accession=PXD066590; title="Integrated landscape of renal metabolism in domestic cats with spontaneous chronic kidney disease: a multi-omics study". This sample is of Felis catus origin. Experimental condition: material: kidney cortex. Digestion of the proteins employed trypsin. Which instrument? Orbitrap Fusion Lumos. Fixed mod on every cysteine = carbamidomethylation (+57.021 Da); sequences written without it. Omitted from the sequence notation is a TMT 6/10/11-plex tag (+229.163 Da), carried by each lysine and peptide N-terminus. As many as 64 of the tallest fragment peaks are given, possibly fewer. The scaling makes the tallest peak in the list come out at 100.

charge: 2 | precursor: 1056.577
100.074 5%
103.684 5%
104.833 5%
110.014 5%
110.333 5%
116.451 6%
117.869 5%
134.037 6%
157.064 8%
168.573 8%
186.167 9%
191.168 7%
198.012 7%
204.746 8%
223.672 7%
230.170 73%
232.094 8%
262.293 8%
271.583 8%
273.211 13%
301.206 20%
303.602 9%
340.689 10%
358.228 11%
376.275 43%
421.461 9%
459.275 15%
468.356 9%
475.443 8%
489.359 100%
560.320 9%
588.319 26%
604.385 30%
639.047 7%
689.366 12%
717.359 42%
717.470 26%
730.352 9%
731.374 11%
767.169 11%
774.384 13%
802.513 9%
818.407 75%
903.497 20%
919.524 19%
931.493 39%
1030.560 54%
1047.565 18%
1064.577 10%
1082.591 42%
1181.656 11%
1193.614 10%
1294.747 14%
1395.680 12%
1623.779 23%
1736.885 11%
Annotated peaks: 376.275 [y1 +K], 489.359 [y2 +L], 604.385 [y3 +D], 717.470 [y4 +I], 919.524 [y6 +SD], 1082.591 [y7 +Y], 1181.656 [y8 +V], 1294.747 [y9 +I], 301.206 [b1 +A], 358.228 [b2 +G], 459.275 [b3 +T], 588.319 [b4 +E], 717.359 [b5 +E], 818.407 [b6 +T], 931.493 [b7 +I], 1030.560 [b8 +V], 1193.614 [b9 +Y], 1395.680 [b11 +SD], 1623.779 [b13 +ID], 1736.885 [b14 +L], 1064.577 [y7-H2O], 273.211 [a1], 560.320 [a4], 689.366 [a5], 903.497 [a7], 1047.565 [parent-H2O^2], 230.170 [whole tag]
Peptide matches:
* AGTEETIVYSDIDLK - 99%
Modifications: only the fixed ones
Matched intensity: 78%
Protein's organism: Felis catus
Neutral mass: 2111.139 Da